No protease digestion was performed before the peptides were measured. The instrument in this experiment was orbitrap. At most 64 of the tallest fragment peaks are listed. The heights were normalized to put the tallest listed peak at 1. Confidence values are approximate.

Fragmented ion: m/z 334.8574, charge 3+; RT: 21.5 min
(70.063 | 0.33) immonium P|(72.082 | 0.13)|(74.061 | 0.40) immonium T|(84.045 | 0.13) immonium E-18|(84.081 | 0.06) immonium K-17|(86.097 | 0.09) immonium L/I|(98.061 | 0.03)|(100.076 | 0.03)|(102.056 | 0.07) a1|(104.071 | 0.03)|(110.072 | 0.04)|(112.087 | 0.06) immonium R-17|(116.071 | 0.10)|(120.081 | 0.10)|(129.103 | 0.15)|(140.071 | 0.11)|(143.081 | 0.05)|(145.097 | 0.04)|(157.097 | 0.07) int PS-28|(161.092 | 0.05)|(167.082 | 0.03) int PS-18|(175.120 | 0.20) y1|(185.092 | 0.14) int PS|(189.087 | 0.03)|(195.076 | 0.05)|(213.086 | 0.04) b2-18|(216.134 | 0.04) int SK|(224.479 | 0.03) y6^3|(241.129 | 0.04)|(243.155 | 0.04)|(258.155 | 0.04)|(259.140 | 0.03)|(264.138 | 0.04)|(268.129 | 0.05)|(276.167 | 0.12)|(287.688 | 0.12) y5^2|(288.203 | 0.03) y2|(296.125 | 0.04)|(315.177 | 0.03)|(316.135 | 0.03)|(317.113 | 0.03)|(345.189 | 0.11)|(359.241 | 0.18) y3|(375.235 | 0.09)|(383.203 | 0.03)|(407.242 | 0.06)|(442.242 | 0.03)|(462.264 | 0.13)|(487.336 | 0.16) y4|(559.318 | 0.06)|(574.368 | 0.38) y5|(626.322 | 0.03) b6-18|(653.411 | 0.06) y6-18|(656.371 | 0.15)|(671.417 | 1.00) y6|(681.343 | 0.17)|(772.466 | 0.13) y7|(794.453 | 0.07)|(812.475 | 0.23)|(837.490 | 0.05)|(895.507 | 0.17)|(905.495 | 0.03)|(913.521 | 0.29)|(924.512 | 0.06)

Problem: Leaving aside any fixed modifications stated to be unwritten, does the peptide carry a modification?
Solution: No modification to report.

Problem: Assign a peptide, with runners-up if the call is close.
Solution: ETTPSKALR - 99%
Probable second peptide in the scan: STRPPSVTR/3 at m/z 334.19, with b2 at 189.087; y2 at 276.167; b3 at 345.189; y3 at 375.235; b4 at 442.242; y5 at 559.318; y6 at 656.371; y7 at 812.475; y8 at 913.521